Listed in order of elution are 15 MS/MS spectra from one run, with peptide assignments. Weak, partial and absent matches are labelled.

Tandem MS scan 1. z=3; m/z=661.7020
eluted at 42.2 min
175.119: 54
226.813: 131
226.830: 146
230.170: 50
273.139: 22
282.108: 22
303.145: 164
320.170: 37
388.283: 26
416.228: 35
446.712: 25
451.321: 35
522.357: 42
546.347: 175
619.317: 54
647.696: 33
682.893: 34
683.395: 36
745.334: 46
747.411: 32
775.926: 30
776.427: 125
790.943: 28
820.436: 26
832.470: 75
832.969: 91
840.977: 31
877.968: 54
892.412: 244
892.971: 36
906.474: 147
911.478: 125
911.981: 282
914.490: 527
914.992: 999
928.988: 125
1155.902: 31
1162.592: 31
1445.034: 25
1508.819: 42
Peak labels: 175.119 (y1), 303.145 (b2-NH3), 320.170 (b2), 416.228 (b3-NH3), 446.712 (b8^2), 546.347 (y7^2), 619.317 (b5), 682.893 (y10^2), 683.395 (y10^2 isotope), 747.411 (y11^2), 775.926 (y12^2), 832.470 (y13^2), 832.969 (y13^2 isotope), 892.412 (b8)
Putative peptide: YRLGETGDAIAK[+304.2071]QTR, probability 0.90
Modified residues: a TMTpro tag on K12; Observed mass: 1982.084 Da; Order taken from the database: Y1-R2, T6-D8, A9-T14

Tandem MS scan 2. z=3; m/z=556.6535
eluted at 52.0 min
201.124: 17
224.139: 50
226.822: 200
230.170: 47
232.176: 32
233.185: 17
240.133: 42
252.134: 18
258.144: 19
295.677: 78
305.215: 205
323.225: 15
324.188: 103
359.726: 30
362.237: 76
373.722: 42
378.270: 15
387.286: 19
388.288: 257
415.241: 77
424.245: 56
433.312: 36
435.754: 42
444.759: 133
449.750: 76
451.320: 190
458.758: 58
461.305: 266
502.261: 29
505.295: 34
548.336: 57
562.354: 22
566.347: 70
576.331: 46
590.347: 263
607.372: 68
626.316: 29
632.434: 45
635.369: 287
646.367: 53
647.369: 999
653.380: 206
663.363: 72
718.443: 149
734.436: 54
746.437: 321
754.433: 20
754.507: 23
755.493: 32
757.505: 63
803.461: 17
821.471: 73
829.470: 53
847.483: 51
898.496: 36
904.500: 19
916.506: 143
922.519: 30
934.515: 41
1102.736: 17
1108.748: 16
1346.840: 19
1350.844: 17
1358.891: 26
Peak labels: 201.124 (internal VT), 240.133 (internal GVT-H2O), 258.144 (internal GVT), 305.215 (intact tag), 362.237 (b1), 433.312 (a2), 451.320 (y1), 461.305 (b2), 548.336 (y2-H2O), 562.354 (a3), 566.347 (y2), 590.347 (b3), 635.369 (y3-H2O), 647.369 (b4), 653.380 (y3), 718.443 (a5), 734.436 (y4-H2O), 746.437 (b5), 803.461 (y5-H2O), 821.471 (y5), 829.470 (b6-H2O), 847.483 (b6), 898.496 (b7-H2O), 904.500 (y6-H2O), 916.506 (b7), 922.519 (y6)
Putative peptide: [+304.2071]-GVEGVTS[-18.0106]VSDK[+304.2071], probability 0.70; or [+304.2071]-GVEGVTSVS[-18.0106]DK[+304.2071], probability 0.15
Observed mass: 1666.939 Da

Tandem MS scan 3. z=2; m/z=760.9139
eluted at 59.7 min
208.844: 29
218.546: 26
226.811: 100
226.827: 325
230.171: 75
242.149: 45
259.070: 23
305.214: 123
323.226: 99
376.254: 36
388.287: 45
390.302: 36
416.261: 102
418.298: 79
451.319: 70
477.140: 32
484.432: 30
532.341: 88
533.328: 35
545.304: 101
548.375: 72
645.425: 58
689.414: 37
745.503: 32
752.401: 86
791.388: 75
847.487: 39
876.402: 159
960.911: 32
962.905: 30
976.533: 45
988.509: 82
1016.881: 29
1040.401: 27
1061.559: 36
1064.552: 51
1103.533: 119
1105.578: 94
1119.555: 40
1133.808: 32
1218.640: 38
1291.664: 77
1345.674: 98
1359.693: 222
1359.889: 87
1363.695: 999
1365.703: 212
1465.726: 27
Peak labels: 305.214 (intact tag), 390.302 (a1), 416.261 (y3), 418.298 (b1), 532.341 (b2), 545.304 (y4), 645.425 (b3), 752.401 (precursor-NH3^2), 847.487 (b5), 876.402 (y7), 976.533 (b6), 1103.533 (y9), 1105.578 (b7)
Putative peptide: [+304.2071]-LNLN[+0.9840]SEELQR, probability 0.85
Modified residues: a TMTpro tag on the N-terminus and deamidation on N4; From protein: HTH cro/C1-type domain-containing protein (Bd0687, Q6MQ01); Observed mass: 1519.813 Da; Order taken from the database: N4-S5, L8-R10

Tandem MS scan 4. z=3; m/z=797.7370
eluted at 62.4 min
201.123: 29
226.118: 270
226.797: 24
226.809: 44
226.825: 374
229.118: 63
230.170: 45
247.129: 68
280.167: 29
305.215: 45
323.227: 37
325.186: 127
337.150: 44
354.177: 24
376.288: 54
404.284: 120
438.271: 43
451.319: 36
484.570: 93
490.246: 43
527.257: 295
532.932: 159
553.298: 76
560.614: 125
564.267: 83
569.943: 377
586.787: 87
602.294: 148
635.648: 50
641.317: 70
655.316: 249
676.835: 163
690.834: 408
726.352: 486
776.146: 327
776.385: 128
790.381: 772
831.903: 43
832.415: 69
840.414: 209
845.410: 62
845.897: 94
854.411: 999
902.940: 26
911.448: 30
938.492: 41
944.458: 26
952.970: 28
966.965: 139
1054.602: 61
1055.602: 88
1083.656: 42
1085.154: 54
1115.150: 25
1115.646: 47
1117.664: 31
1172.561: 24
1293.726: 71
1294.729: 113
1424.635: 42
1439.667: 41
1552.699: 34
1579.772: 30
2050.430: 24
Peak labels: 226.118 (internal QP), 229.118 (y2-H2O), 247.129 (y2), 305.215 (intact tag), 325.186 (internal PQV), 354.177 (internal QQP), 376.288 (a1), 404.284 (b1), 438.271 (internal PQVL), 553.298 (internal PQVLD), 586.787 (b8^2), 655.316 (b9^2), 690.834 (b10^2), 726.352 (b11^2), 790.381 (b12^2), 845.410 (b13-H2O^2), 845.897 (b13-NH3^2), 854.411 (b13^2), 902.940 (b14^2), 938.492 (b6), 966.965 (b15^2), 1172.561 (b8)
Putative peptide: [+304.2071]-VYAGNEHN[-17.0265]HAAQQPQVLDI, probability 0.70
Observed mass: 2390.189 Da

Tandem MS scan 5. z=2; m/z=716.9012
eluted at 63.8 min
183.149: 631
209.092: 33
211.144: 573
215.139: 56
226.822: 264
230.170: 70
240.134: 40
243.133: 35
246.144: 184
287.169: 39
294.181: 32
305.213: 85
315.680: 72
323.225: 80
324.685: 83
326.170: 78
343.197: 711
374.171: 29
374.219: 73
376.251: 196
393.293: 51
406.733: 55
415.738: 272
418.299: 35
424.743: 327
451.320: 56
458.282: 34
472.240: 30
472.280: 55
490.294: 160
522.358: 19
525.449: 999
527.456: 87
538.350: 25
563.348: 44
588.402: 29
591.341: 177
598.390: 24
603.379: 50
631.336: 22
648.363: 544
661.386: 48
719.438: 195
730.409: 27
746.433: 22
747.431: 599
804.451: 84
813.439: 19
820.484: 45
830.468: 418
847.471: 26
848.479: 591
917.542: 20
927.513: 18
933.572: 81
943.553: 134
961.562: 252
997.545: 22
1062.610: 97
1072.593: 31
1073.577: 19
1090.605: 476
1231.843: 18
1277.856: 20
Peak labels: 183.149 (internal PI-CO), 211.144 (internal PI), 215.139 (internal TL), 243.133 (internal LE), 246.144 (y2), 305.213 (intact tag), 326.170 (y3-NH3), 343.197 (y3), 376.251 (b1), 472.240 (y4), 472.280 (b2-H2O), 490.294 (b2), 563.348 (a3), 591.341 (b3), 631.336 (b4-NH3), 648.363 (b4), 719.438 (a5), 730.409 (b5-NH3), 747.431 (b5), 820.484 (a6), 830.468 (b6-H2O), 848.479 (b6), 933.572 (a7), 943.553 (b7-H2O), 961.562 (b7), 1062.610 (a8), 1072.593 (b8-H2O), 1073.577 (b8-NH3), 1090.605 (b8)
Putative peptide: [+304.2071]-ANTGVTLEPIN, probability 0.99
Modified residues: a TMTpro tag on the N-terminus; Observed mass: 1431.788 Da; Specificity: one end was not made by the enzyme; Order taken from the database: I10-N11

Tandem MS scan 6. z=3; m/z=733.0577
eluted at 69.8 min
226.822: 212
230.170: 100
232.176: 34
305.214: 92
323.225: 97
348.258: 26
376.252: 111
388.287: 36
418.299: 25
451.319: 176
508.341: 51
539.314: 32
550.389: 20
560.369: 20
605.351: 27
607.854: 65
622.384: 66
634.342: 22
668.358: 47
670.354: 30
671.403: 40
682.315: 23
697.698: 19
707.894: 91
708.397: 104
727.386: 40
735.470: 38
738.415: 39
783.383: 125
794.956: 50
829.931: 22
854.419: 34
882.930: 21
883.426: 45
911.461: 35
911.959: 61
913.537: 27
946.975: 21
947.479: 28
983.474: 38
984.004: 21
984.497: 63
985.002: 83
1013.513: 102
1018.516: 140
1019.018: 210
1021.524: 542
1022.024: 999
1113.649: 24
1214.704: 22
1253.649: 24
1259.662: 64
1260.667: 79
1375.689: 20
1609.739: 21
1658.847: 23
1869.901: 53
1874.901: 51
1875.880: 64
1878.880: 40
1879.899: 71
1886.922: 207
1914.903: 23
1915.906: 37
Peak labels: none made
Putative peptide: no confident match
Observed mass: 2196.151 Da

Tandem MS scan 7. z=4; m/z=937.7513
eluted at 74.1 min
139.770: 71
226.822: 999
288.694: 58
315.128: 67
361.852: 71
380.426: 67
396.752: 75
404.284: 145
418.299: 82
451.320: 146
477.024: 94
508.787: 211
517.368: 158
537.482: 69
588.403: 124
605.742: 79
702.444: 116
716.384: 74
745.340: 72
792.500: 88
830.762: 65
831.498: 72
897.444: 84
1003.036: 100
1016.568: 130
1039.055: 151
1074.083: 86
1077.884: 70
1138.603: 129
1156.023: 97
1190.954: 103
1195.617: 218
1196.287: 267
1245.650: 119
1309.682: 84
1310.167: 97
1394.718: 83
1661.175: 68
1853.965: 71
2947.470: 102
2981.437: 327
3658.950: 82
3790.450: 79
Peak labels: 226.822 (y3^3), 315.128 (internal ANE), 396.752 (y4^2), 404.284 (b1), 451.320 (y1), 517.368 (b2), 588.403 (b3), 702.444 (b4), 716.384 (y13^3), 792.500 (y4), 831.498 (b5), 1003.036 (y11^2), 1016.568 (b7), 1074.083 (y13^2), 1138.603 (y14^2), 1195.617 (y15^2), 1309.682 (y17^2), 1394.718 (y19^2)
Putative peptide: [+304.2071]-VIANEQGIEVNEAAFEK[+304.2071]EMEDNRAK[+304.2071] isolated at M+1, probability 0.99
Modified residues: a TMTpro tag on the N-terminus, a TMTpro tag on K17 and a TMTpro tag on K25; From protein: Alanine--tRNA ligase (alaS, P61698); Observed mass: 3746.976 Da (M+1 peak); Order taken from the database: E9-V10, F15-D21, R23-A24

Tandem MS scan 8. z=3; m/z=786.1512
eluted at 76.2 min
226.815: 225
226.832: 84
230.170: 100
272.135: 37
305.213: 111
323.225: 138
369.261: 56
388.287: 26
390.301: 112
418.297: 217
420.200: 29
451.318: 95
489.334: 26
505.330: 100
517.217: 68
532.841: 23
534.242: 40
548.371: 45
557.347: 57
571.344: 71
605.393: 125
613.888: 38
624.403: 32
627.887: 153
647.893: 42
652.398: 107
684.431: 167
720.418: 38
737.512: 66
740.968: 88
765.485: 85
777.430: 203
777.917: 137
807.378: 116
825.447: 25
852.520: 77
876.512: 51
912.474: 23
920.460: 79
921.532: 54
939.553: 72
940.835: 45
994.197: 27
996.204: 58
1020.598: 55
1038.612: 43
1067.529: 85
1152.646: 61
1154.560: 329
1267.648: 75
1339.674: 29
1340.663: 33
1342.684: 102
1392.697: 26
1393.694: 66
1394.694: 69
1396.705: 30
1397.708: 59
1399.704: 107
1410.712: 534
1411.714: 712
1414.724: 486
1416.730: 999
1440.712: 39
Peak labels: 305.213 (intact tag), 369.261 (b1^2), 451.318 (y1), 548.371 (y2), 571.344 (b5^2), 605.393 (y3), 627.887 (b6^2), 684.431 (b7^2), 720.418 (y4), 737.512 (b1), 740.968 (b8^2), 777.430 (y5), 876.512 (y6)
Putative peptide: [+304.2071]-K[+304.2071]PGSYLLLVGN[+0.9840]GPK[+304.2071], probability 0.99
Modified residues: a TMTpro tag on the N-terminus, a TMTpro tag on K1, deamidation on N11 and a TMTpro tag on K14; From protein: Putative glycosyltransferase (capM1, Q6MPX6); Observed mass: 2355.432 Da; Order taken from the database: P2-Y5

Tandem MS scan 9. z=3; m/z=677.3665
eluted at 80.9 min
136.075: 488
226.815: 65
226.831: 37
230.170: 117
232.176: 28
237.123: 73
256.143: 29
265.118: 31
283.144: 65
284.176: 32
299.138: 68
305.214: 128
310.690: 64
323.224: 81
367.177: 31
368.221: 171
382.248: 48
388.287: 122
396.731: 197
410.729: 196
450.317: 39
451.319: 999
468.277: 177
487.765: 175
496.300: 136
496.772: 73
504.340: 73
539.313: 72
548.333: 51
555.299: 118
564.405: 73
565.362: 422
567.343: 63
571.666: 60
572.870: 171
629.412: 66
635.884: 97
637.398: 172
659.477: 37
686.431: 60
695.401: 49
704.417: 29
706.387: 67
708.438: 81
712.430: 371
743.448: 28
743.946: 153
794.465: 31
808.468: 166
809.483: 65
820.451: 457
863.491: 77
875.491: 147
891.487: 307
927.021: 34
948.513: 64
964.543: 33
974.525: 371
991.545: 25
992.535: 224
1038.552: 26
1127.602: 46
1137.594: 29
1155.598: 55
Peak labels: 136.075 (Y immonium), 237.123 (internal TY-CO), 265.118 (internal TY), 305.214 (intact tag), 451.319 (y1), 468.277 (b1), 548.333 (y2-NH3), 565.362 (y2), 567.343 (b2), 695.401 (y3-NH3), 712.430 (y3), 820.451 (b5), 863.491 (a6), 875.491 (y4), 891.487 (b6), 964.543 (a7), 974.525 (b7-H2O), 992.535 (b7), 1038.552 (y5), 1127.602 (a8), 1137.594 (b8-H2O), 1155.598 (b8)
Putative peptide: [+304.2071]-YVD[-18.0106]VGATYYFNK[+304.2071], probability 0.85
Modified residues: a TMTpro tag on the N-terminus, dehydration on D3 and a TMTpro tag on K12; Observed mass: 2029.078 Da; Order taken from the database: D3-G5

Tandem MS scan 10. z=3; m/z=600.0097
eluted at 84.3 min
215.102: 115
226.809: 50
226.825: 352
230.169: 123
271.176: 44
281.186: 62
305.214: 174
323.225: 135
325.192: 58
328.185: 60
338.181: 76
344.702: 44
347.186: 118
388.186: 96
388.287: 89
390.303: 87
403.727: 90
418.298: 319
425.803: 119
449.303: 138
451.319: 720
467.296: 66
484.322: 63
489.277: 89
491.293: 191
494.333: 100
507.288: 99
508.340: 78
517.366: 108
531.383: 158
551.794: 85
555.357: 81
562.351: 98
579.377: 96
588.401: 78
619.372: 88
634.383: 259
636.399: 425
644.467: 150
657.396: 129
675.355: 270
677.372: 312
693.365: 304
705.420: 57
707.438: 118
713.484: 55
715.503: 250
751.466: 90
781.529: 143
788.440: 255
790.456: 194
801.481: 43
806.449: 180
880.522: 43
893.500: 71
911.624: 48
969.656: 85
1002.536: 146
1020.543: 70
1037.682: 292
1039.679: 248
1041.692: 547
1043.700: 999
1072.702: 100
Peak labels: 305.214 (intact tag), 328.185 (internal IVD), 451.319 (y1), 491.293 (b1), 562.351 (y2-NH3), 579.377 (y2), 619.372 (y3-NH3), 636.399 (y3), 675.355 (b2-H2O), 693.365 (b2), 707.438 (y4), 788.440 (b3-H2O), 806.449 (b3), 893.500 (y6), 1002.536 (b5-H2O), 1020.543 (b5)
Putative peptide: [+304.2071]-WW[+15.9949]IVDAAGQK[+304.2071], probability 0.50; or [+304.2071]-W[+15.9949]WIVDAAGQK[+304.2071], probability 0.25
Observed mass: 1797.007 Da

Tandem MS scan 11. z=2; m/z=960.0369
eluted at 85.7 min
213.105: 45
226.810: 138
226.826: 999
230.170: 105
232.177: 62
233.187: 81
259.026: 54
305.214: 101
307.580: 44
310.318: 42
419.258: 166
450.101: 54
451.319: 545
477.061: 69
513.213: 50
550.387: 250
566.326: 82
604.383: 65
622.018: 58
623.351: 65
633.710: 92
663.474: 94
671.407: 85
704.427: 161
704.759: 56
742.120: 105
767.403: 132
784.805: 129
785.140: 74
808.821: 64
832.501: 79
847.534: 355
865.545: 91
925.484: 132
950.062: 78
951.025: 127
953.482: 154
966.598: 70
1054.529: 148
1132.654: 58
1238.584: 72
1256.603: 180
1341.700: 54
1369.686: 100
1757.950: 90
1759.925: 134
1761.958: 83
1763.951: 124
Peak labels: 305.214 (intact tag), 419.258 (b1), 451.319 (y1), 550.387 (y2), 566.326 (b2), 623.351 (b3), 663.474 (y3), 767.403 (b5), 847.534 (y4-H2O), 865.545 (y4), 925.484 (a6), 951.025 (precursor-H2O^2), 953.482 (b6), 966.598 (y5), 1054.529 (b7), 1238.584 (b8-H2O), 1256.603 (b8), 1341.700 (a9), 1369.686 (b9)
Putative peptide: [+304.2071]-NFGSGWTW[+15.9949]LVK[+304.2071], probability 0.90
Modified residues: a TMTpro tag on the N-terminus, oxidation on W8 and a TMTpro tag on K11; Observed mass: 1918.059 Da; Order taken from the database: S4-G5

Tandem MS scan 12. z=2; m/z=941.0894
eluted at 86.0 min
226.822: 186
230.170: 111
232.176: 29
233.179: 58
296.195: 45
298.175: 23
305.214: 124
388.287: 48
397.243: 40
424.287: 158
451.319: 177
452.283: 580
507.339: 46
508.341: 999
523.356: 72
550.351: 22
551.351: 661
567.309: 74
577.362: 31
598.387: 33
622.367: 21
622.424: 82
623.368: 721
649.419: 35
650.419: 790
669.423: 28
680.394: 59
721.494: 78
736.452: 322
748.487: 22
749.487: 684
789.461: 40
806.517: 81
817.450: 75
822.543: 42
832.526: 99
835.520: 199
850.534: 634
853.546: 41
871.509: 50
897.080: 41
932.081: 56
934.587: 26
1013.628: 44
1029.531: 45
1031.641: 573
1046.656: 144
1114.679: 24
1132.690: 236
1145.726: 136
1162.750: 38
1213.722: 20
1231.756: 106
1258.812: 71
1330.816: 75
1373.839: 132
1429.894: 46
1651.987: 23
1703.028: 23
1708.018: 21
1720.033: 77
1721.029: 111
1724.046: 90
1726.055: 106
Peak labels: 296.195 (internal PVV), 298.175 (internal VTP), 305.214 (intact tag), 397.243 (internal VVTP), 424.287 (a1), 451.319 (y1), 452.283 (b1), 508.341 (y2), 523.356 (a2), 551.351 (b2), 622.424 (a3), 623.368 (y3), 650.419 (b3), 721.494 (a4), 736.452 (y4), 749.487 (b4), 822.543 (a5), 832.526 (b5-H2O), 835.520 (y5), 850.534 (b5), 932.081 (precursor-H2O^2), 934.587 (y6), 1031.641 (y7), 1046.656 (b7), 1114.679 (y8-H2O), 1132.690 (y8), 1145.726 (b8), 1231.756 (y9), 1258.812 (b9), 1330.816 (y10), 1373.839 (b10), 1429.894 (y11)
Putative peptide: [+304.2071]-FVVVTPVVLN[+0.9840]GK[+304.2071], probability 0.99
Modified residues: a TMTpro tag on the N-terminus, deamidation on N10 and a TMTpro tag on K12; From protein: PilZ domain-containing protein (Bd2524, Q6MK86); Observed mass: 1880.164 Da; Order taken from the database: none

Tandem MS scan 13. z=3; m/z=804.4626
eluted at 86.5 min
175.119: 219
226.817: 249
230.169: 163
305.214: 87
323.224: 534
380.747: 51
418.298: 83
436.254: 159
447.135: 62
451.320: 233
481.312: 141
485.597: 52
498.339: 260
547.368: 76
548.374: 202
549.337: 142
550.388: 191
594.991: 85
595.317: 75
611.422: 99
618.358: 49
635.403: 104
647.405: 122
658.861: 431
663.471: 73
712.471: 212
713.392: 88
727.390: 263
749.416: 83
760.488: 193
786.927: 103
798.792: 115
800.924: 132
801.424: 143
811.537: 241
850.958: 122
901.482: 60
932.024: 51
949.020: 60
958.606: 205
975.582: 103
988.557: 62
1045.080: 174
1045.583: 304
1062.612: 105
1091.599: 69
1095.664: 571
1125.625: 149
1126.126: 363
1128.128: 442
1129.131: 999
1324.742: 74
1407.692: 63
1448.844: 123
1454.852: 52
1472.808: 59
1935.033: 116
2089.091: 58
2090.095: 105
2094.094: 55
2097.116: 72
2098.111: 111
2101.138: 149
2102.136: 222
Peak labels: 305.214 (intact tag), 451.320 (y1), 550.388 (y2), 647.405 (b3), 663.471 (y3), 760.488 (b4), 1091.599 (b7)
Putative peptide: [+304.2071]-QTLLSDEDAELVEIVK[+304.2071] isolated at M+1, probability 0.70
Observed mass: 2410.366 Da (M+1 peak)

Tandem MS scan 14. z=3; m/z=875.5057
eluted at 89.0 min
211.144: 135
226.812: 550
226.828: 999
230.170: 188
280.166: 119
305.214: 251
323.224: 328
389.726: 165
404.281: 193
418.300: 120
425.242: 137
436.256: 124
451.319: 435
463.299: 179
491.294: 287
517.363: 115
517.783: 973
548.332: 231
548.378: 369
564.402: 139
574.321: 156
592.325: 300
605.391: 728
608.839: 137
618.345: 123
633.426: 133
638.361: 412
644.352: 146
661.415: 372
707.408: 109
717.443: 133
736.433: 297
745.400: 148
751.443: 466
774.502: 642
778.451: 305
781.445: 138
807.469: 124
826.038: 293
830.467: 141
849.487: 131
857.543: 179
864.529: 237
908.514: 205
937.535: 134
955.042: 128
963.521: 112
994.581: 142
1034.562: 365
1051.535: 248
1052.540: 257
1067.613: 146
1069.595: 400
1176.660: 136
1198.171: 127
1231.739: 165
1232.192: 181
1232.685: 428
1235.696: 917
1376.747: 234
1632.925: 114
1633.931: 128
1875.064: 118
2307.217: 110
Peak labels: 305.214 (intact tag), 436.256 (b1), 451.319 (y1), 548.378 (y2), 605.391 (y3), 707.408 (b4), 736.433 (y4), 778.451 (b5), 807.469 (y5), 849.487 (b6), 908.514 (y6), 963.521 (b7), 1034.562 (b8), 1376.747 (b12)
Putative peptide: [+304.2071]-MLTGAANAISAAP[+15.9949]LITAMGPK[+304.2071] isolated at M+1, probability 0.90
Modified residues: a TMTpro tag on the N-terminus, oxidation on P13 and a TMTpro tag on K21; From protein: Carbohydrate kinase, PfkB family (pfkB, Q6MPV6); Observed mass: 2623.495 Da (M+1 peak); Order taken from the database: L2-G4, I9-A12, P13-I15

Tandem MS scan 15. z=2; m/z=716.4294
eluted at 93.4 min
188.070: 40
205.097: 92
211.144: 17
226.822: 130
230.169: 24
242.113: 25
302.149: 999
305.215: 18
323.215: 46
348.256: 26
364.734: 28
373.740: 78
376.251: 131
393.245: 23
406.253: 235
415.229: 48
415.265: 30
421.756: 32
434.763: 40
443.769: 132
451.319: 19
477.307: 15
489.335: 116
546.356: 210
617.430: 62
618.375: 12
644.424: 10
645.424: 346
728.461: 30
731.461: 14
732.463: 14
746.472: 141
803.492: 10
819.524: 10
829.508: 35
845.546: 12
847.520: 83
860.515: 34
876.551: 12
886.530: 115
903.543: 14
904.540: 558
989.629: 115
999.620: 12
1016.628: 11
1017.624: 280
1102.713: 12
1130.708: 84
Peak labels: 205.097 (y1), 211.144 (internal LP), 302.149 (y2), 305.215 (intact tag), 348.256 (a1), 376.251 (b1), 415.229 (y3), 489.335 (b2), 546.356 (b3), 617.430 (a4), 645.424 (b4), 728.461 (b5-H2O), 746.472 (b5), 819.524 (a6), 829.508 (b6-H2O), 847.520 (b6), 876.551 (a7), 886.530 (b7-H2O), 904.540 (b7), 989.629 (a8), 999.620 (b8-H2O), 1017.624 (b8), 1102.713 (a9), 1130.708 (b9)
Putative peptide: [+304.2071]-ALGVTTGILPW, probability 0.99
Modified residues: a TMTpro tag on the N-terminus; Observed mass: 1430.844 Da; Specificity: one end was not made by the enzyme; Order taken from the database: none

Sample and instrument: For digestion, trypsin was used. The measurements were made on Orbitrap Fusion Lumos.